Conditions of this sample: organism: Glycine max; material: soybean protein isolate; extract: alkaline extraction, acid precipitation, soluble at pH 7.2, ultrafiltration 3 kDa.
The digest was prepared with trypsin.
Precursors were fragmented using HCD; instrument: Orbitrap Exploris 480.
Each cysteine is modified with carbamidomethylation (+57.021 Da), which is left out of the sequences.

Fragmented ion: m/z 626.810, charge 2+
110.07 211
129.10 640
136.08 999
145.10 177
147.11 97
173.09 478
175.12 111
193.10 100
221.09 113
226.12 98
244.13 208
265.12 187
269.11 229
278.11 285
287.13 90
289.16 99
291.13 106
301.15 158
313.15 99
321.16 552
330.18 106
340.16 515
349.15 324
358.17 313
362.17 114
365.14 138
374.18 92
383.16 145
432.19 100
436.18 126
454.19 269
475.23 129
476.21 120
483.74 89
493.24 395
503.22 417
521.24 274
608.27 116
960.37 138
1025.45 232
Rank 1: KVSDYAGDAAQK (0.60)
Measured neutral mass: 1251.605 Da
Explained peaks: 129.10 = y1-H2O, 136.08 = imm Y, 147.11 = y1, 1025.45 = y10